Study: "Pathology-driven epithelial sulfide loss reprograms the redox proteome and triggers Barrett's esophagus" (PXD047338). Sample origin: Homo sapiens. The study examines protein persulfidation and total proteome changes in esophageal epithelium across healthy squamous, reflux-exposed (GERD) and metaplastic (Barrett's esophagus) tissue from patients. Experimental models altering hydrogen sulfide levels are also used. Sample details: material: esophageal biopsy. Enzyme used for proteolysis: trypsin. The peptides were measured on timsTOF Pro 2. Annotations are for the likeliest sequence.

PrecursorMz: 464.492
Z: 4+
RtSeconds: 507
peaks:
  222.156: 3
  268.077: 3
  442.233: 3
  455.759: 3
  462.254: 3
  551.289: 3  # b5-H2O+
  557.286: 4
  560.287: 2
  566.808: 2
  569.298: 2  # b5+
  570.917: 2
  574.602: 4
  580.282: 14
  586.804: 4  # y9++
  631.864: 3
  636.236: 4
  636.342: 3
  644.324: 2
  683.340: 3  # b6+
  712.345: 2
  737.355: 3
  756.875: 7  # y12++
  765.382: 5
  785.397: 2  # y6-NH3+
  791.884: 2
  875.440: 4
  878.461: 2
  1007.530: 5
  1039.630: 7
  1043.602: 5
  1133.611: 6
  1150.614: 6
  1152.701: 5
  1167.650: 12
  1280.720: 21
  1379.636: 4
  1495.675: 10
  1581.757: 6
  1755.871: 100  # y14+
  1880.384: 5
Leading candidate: VSRPENEQLRNDNKR
Assignment confidence: 0.90
Other possibilities: n/a
Modified residues: none; Theoretical neutral mass: 1853.9456 Da; Intensity explained: 43%; Backbone bonds with an ion: 4 of 14; Source protein: Protein LSM14 homolog A (LSM14A, Q8ND56); Protein's organism: Homo sapiens; Measured neutral mass: 1853.939 Da; Order not fixed by the main ion series: S2-R3, P4-E5, E7-R15